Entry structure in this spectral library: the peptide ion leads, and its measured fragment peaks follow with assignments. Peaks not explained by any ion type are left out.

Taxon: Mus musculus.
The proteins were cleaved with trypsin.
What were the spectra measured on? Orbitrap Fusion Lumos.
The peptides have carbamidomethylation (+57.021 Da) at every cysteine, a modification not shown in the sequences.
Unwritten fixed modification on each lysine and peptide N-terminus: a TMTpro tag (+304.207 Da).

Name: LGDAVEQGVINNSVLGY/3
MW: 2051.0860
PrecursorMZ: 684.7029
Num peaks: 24
136.075 288 Imm-Y
171.112 50 int. AV
182.081 330 y1
228.134 65 int. IN
229.093 66 int. NN
239.102 252 y2
240.097 108 int. EQ-H2O
258.108 57 int. EQ
298.114 138 int. NNS-H2O
305.214 93 cleaved tag
316.125 49 int. NNS
352.186 61 y3
418.298 156 b1
590.346 519 b3
633.388 53 a4
661.383 999 b4
732.456 96 a5
760.451 854 b5
889.493 505 b6
1017.551 170 b7
1074.573 718 b8
1145.645 57 a9
1173.640 292 b9
1286.724 85 b10
Confidence in the match: near certain